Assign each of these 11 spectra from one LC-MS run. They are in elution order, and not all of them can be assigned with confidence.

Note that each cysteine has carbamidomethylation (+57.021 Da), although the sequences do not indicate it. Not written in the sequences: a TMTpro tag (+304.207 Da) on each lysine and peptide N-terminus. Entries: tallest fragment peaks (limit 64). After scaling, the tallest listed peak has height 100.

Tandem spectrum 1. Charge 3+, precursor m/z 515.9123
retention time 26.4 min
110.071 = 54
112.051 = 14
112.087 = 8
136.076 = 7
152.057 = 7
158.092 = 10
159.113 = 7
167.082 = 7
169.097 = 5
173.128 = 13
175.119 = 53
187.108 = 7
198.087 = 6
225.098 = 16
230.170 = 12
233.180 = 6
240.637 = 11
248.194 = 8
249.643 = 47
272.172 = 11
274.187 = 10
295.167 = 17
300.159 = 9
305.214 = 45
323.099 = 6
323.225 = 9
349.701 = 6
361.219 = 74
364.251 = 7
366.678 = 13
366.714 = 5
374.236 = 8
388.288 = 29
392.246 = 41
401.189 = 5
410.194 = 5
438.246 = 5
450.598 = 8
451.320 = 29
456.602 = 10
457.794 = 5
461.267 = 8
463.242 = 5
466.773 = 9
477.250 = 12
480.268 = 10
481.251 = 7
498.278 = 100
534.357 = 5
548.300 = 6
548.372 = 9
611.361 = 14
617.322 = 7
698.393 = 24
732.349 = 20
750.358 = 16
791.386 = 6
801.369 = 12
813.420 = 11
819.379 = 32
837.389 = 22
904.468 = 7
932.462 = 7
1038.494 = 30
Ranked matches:
1. SS(+79.97)SSDSIHSVR - weak
2. SSS(+79.97)SDSIHSVR - very weak
3. SSSS(+79.97)DSIHSVR - very weak
Explained peaks, assuming the first: 110.071 imm. H; 112.087 imm. R-NH3; 158.092 y1-NH3; 159.113 internal SV-CO; 169.097 internal SV-H2O; 175.119 y1; 187.108 internal SV; 225.098 internal HS; 240.637 y4-H2O²⁺; 249.643 y4²⁺; 274.187 y2; 305.214 whole tag; 349.701 y6²⁺; 361.219 y3; 364.251 a1; 392.246 b1; 461.267 b2-H3PO4; 480.268 y4-H2O; 481.251 y4-NH3; 498.278 y4; 548.300 b3-H3PO4; 611.361 y5; 698.393 y6; 750.358 b5-H3PO4; 813.420 y7; 837.389 b6-H3PO4

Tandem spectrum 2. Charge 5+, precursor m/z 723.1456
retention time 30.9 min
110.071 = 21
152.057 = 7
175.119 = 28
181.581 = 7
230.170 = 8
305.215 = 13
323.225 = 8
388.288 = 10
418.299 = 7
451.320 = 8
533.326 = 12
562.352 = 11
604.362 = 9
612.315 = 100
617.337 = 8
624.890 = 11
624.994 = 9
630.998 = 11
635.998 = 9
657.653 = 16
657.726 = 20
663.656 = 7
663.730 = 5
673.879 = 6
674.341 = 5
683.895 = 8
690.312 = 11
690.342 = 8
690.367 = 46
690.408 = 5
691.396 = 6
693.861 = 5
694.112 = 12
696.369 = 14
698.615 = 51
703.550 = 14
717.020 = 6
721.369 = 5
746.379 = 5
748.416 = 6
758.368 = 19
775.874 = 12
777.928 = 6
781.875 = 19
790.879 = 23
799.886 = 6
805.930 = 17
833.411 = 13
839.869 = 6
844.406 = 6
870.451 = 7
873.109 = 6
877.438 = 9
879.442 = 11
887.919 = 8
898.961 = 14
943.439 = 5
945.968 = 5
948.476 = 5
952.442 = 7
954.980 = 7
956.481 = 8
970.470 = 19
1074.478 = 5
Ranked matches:
1. IDASKNEEDEGHSNSS(+79.97)PRHSEAATAQR - strong
PTMs: phosphorylation on S16
Monoisotopic mass: 3610.6895 Da
Mass error: +0.6 ppm
Explained intensity: 46%
Explained peaks: 110.071 imm. H; 175.119 y1; 305.215 whole tag; 418.299 b1; 533.326 b2; 562.352 b5²⁺; 604.362 b3; 612.315 y11²⁺; 617.337 y6; 674.341 b13³⁺; 683.895 b7²⁺; 690.342 y13-H3PO4²⁺; 691.396 b4; 703.550 p-H3PO4⁵⁺; 746.379 y7; 748.416 b8²⁺; 790.879 y15-H3PO4²⁺; 805.930 b9²⁺; 833.411 y8; 839.869 y15²⁺; 870.451 b10²⁺; 887.919 y17-H3PO4²⁺; 898.961 b11²⁺; 970.470 y9; 1074.478 y20-H3PO4²⁺

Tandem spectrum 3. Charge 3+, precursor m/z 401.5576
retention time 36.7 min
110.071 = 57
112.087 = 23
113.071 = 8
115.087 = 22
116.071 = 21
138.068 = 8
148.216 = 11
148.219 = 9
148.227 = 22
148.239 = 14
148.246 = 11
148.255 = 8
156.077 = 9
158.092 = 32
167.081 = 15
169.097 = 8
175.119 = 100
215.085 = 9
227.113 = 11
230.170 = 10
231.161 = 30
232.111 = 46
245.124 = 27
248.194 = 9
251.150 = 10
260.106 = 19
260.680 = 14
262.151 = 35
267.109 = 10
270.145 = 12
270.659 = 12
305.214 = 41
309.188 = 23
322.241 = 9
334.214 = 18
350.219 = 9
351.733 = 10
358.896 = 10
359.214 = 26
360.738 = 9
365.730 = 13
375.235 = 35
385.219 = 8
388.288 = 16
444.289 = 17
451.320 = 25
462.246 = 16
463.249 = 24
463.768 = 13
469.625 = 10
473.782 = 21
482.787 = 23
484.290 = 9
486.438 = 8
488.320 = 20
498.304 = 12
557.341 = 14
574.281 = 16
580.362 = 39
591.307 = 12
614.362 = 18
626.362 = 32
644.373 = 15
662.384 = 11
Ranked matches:
1. RSS(+79.97)LLSR - strong
2. RS(+79.97)SLLSR - very weak
PTMs: phosphorylation on S3
Monoisotopic mass: 1201.6505 Da
Mass error: +0.4 ppm
Explained intensity: 34%
Explained peaks, assuming the first: 112.087 imm. R-NH3; 158.092 y1-NH3; 175.119 y1; 231.161 b1²⁺; 245.124 y2-NH3; 262.151 y2; 305.214 whole tag; 309.188 b3-H3PO4²⁺; 365.730 b4-H3PO4²⁺; 375.235 y3; 488.320 y4; 557.341 y5-H3PO4; 644.373 y6-H3PO4

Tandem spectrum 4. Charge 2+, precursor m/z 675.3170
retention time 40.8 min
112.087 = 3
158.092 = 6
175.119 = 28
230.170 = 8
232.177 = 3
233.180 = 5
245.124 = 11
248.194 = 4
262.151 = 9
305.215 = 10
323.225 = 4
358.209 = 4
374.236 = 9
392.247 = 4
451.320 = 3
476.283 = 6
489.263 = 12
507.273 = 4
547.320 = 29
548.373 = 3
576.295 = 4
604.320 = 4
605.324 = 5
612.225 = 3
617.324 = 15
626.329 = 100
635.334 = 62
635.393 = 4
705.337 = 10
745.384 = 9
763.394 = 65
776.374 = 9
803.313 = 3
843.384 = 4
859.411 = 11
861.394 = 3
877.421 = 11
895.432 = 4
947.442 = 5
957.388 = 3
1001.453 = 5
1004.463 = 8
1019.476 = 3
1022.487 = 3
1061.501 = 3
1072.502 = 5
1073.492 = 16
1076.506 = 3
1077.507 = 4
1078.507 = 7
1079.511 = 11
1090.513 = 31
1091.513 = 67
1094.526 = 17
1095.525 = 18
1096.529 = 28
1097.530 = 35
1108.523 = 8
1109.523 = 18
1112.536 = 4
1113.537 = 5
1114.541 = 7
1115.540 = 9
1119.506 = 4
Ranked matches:
1. S(+79.97)DSEATISR - moderate
2. SDS(+79.97)EATISR - very weak
Explained peaks, assuming the first: 112.087 imm. R-NH3; 158.092 y1-NH3; 175.119 y1; 245.124 y2-NH3; 262.151 y2; 305.215 whole tag; 358.209 y3-NH3; 476.283 y4; 489.263 b2-H3PO4; 547.320 y5; 576.295 b3-H3PO4; 626.329 p-H3PO4²⁺; 705.337 b4-H3PO4; 745.384 y7-H2O; 763.394 y7; 776.374 b5-H3PO4; 803.313 b4; 861.394 y8-NH3; 877.421 b6-H3PO4; 957.388 b6-H2O

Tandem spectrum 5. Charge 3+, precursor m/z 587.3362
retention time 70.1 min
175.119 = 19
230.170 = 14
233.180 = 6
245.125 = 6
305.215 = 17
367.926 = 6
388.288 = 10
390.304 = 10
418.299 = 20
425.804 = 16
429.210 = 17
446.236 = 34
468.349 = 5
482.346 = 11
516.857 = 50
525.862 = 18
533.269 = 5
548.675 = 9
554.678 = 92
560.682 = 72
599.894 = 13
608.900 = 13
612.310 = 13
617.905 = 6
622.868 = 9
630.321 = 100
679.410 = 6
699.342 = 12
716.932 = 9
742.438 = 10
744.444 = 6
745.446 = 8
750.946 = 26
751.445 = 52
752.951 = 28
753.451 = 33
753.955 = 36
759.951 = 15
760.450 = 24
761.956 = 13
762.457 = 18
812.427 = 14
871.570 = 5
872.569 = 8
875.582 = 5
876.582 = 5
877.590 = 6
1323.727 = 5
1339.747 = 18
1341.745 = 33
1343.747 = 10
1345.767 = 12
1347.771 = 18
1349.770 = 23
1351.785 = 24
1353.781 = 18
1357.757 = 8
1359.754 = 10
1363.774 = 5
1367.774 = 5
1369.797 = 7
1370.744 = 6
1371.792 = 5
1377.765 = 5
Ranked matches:
1. LKLS(+79.97)PSPSSR - very strong
PTMs: phosphorylation on S4
Monoisotopic mass: 1758.9890 Da
Mass error: -1.3 ppm
Explained intensity: 40%
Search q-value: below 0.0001
Explained peaks: 175.119 y1; 245.125 y2-NH3; 305.215 whole tag; 390.304 a1; 418.299 b1; 425.804 b2²⁺; 429.210 y4-NH3; 446.236 y4; 482.346 b3²⁺; 516.857 b4-H3PO4²⁺; 533.269 y5; 554.678 p-H3PO4³⁺; 608.900 b6-H3PO4²⁺; 612.310 y6-H2O; 622.868 y9-H3PO4²⁺; 630.321 y6; 699.342 y7-H3PO4; 812.427 y8-H3PO4

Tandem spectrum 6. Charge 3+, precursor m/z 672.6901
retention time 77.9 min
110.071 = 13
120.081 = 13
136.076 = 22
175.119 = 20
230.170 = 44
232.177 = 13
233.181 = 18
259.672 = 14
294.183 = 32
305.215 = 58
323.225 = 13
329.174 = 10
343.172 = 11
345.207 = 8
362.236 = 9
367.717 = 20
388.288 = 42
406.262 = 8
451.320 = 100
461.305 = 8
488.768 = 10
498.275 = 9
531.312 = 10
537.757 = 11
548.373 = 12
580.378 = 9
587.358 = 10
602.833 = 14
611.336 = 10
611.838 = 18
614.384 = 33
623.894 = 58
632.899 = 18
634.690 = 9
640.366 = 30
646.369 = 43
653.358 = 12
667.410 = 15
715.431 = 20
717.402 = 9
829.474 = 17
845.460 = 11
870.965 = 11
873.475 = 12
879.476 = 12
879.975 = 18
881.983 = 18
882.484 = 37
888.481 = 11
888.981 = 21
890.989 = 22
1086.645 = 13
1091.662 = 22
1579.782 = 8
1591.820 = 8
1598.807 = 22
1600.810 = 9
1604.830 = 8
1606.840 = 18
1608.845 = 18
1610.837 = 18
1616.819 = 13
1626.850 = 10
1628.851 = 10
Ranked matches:
1. GRS(+79.97)FAGNLNTYK - very strong
PTMs: phosphorylation on S3
Monoisotopic mass: 2015.0487 Da
Mass error: -0.1 ppm
Explained intensity: 31%
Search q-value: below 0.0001
Explained peaks: 120.081 imm. F; 136.076 imm. Y; 259.672 b2²⁺; 294.183 b3-H3PO4²⁺; 305.215 whole tag; 343.172 b3²⁺; 362.236 b1; 367.717 b4-H3PO4²⁺; 451.320 y1; 488.768 b7-H3PO4²⁺; 537.757 b7²⁺; 587.358 b3-H3PO4; 614.384 y2; 715.431 y3; 829.474 y4

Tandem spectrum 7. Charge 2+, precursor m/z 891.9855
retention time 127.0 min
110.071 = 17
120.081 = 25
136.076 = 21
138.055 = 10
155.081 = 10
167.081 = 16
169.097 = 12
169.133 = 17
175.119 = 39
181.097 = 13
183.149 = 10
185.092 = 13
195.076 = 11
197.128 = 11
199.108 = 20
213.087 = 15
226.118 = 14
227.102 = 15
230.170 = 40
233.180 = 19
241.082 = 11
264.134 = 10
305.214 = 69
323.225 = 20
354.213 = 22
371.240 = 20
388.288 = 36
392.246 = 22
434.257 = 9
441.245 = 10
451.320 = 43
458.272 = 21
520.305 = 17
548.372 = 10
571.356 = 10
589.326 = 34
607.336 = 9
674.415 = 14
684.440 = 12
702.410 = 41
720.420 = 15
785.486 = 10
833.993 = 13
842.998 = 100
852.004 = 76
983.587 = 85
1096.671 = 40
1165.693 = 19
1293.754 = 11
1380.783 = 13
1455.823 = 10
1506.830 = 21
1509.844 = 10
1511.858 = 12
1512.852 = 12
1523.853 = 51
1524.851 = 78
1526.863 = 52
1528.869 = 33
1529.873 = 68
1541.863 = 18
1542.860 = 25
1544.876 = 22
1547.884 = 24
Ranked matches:
1. SQS(+79.97)LPTTLLSPVR - moderate
2. SQSLPT(+79.97)TLLSPVR - very weak
Explained peaks, assuming the first: 175.119 y1; 305.214 whole tag; 354.213 y3-NH3; 371.240 y3; 392.246 b1; 441.245 y4-NH3; 458.272 y4; 520.305 b2; 571.356 y5; 589.326 b3-H3PO4; 684.440 y6; 702.410 b4-H3PO4; 785.486 y7; 842.998 p-H3PO4²⁺; 983.587 y9; 1096.671 y10; 1165.693 y11-H3PO4; 1293.754 y12-H3PO4

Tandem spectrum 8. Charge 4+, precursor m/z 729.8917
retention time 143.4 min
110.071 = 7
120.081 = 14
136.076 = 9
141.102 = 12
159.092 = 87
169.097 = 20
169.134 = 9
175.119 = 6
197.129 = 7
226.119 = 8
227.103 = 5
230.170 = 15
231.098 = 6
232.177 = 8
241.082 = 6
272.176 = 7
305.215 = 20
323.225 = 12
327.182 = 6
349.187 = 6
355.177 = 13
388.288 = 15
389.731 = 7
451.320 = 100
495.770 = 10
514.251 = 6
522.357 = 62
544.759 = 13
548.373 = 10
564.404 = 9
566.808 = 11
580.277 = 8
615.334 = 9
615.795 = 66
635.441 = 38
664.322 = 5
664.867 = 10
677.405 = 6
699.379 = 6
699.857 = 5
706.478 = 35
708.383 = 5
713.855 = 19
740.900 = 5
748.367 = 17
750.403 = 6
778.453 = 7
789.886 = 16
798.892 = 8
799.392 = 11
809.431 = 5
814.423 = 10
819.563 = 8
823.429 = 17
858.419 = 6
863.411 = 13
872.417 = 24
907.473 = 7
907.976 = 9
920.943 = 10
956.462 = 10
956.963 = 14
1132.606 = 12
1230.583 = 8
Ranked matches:
1. RFST(+79.97)PDAAPVSTEPAWLALAK - moderate
2. RFS(+79.97)TPDAAPVSTEPAWLALAK - very weak
Explained peaks, assuming the first: 120.081 imm. F; 141.102 internal AP-CO; 159.092 imm. W; 169.097 internal AP; 169.134 internal PV-CO; 197.129 internal PV; 227.103 internal EP; 231.098 internal TE; 305.215 whole tag; 355.177 internal PAW; 389.731 b4-H3PO4²⁺; 451.320 y1; 495.770 b6-H3PO4²⁺; 514.251 internal PVSTE; 522.357 y2; 544.759 b6²⁺; 566.808 b8-H3PO4²⁺; 580.277 b7²⁺; 615.334 b9-H3PO4²⁺; 615.795 b8²⁺; 635.441 y3; 664.322 b9²⁺; 664.867 b10-H3PO4²⁺; 677.405 b3-H2O; 706.478 y4; 708.383 b11-H3PO4²⁺; 713.855 b10²⁺; 748.367 b11-H2O²⁺; 778.453 b4-H3PO4; 798.892 b12-H2O²⁺; 799.392 b12-H2O²⁺ isotope; 819.563 y5; 823.429 b13-H3PO4²⁺; 858.419 b4-H2O; 863.411 b13-H2O²⁺; 872.417 b13²⁺; 907.473 b15-H3PO4²⁺; 907.976 b15-H3PO4²⁺ isotope; 920.943 b14²⁺; 956.462 b15²⁺; 956.963 b15²⁺ isotope; 1132.606 b8-H3PO4; 1230.583 b8

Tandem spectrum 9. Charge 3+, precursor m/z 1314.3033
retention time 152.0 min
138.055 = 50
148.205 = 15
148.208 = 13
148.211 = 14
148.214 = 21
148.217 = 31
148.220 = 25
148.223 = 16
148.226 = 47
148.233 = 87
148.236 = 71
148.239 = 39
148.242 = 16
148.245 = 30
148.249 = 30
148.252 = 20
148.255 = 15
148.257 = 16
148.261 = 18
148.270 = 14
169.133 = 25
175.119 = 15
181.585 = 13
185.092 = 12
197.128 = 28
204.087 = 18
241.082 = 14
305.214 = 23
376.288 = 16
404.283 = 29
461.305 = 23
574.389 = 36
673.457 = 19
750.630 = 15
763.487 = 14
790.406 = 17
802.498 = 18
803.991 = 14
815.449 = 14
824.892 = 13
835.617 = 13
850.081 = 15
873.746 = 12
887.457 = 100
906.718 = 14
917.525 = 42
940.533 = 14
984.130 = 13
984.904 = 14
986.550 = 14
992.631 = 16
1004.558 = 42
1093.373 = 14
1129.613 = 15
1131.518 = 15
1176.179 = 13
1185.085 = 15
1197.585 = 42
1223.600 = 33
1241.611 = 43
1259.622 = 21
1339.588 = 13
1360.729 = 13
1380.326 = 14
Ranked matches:
1. VGLVEDSPSTAGDGDDSPVVSLTVPSTS(+79.97)PPSSSGLSR - moderate
2. VGLVEDSPSTAGDGDDSPVVSLTVPS(+79.97)TSPPSSSGLSR - very weak
3. VGLVEDSPSTAGDGDDSPVVSLTVPST(+79.97)SPPSSSGLSR - very weak
Explained peaks, assuming the first: 175.119 y1; 305.214 whole tag; 376.288 a1; 404.283 b1; 461.305 b2; 574.389 b3; 673.457 b4; 790.406 y8; 802.498 b5; 887.457 y9; 917.525 b6; 986.550 b7-H2O; 1004.558 b7; 1241.611 y13-H3PO4; 1339.588 y13; 1360.729 b11

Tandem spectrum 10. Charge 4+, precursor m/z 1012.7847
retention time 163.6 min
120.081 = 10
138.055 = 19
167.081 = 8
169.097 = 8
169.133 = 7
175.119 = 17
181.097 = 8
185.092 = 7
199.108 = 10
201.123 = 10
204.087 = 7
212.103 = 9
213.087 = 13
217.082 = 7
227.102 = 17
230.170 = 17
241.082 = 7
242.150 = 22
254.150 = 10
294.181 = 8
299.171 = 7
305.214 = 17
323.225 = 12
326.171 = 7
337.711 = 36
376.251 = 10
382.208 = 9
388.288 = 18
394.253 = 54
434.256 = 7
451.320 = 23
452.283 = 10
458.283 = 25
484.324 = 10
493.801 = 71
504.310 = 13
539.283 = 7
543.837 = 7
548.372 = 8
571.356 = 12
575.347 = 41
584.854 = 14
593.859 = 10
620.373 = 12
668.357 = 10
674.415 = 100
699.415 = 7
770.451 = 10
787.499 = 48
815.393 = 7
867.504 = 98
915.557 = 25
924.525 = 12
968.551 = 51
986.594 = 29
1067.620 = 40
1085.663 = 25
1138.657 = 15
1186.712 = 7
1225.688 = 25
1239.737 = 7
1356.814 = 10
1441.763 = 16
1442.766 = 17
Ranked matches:
1. AQAVLQAVTAVQTANT(+79.97)PLSGTTVSESAVTPAQSPVLR - weak
2. AQAVLQAVTAVQTANTPLS(+79.97)GTTVSESAVTPAQSPVLR - very weak
3. AQAVLQAVTAVQT(+79.97)ANTPLSGTTVSESAVTPAQSPVLR - very weak
4. AQAVLQAVTAVQTANTPLSGTT(+79.97)VSESAVTPAQSPVLR - very weak
Explained peaks, assuming the first: 167.081 internal SP-H2O; 169.097 internal PA; 175.119 y1; 181.097 internal TP-H2O; 185.092 internal SP; 199.108 internal TP; 201.123 internal VT; 217.082 internal SE; 242.150 internal LQ; 299.171 internal QAV; 305.214 whole tag; 376.251 b1; 434.256 y8²⁺; 484.324 y4; 504.310 b2; 571.356 y5; 575.347 b3; 674.415 b4; 699.415 y6; 770.451 y7; 787.499 b5; 867.504 y8; 915.557 b6; 968.551 y9; 986.594 b7; 1067.620 y10; 1085.663 b8; 1138.657 y11; 1186.712 b9; 1225.688 y12; 1239.737 b10-H2O; 1356.814 b11; 1441.763 y14; 1442.766 y14 isotope

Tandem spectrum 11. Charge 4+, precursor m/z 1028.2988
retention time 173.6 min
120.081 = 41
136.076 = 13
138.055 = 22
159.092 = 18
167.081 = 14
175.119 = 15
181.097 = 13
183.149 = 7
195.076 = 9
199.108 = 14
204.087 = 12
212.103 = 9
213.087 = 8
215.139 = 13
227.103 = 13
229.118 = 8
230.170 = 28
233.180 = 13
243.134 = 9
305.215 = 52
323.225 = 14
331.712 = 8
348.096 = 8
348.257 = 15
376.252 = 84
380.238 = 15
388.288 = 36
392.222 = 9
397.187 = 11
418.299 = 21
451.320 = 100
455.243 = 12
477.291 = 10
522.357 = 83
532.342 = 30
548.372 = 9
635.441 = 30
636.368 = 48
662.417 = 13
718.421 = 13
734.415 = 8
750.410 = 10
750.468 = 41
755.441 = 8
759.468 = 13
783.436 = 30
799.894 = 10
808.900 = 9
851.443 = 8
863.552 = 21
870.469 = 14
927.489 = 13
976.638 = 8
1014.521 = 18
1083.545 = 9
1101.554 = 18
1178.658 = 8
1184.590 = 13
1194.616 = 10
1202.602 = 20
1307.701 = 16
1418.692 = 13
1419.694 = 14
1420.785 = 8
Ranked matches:
1. APYFSGSSTFS(+79.97)PTILSSDKETIEIIDLAK - strong
PTMs: phosphorylation on S11
Monoisotopic mass: 4109.1683 Da
Mass error: -0.5 ppm
Explained intensity: 61%
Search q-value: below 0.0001
Explained peaks: 120.081 imm. F; 136.076 imm. Y; 181.097 internal PT-H2O; 199.108 internal PT; 215.139 internal TI; 229.118 internal ID; 243.134 internal IE; 305.215 whole tag; 348.257 a1; 376.252 b1; 451.320 y1; 522.357 y2; 635.441 y3; 636.368 b3; 750.468 y4; 755.441 a4; 783.436 b4; 863.552 y5; 870.469 b5; 927.489 b6; 976.638 y6; 1014.521 b7; 1083.545 b8-H2O; 1101.554 b8; 1184.590 b9-H2O; 1202.602 b9; 1418.692 b11-H3PO4; 1419.694 b11-H3PO4 isotope

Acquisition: Material from Homo sapiens was analysed. Sample details: material: cortical organoids. Peptides were generated by digestion with trypsin. Instrument: Orbitrap Fusion Lumos; fragmentation: HCD.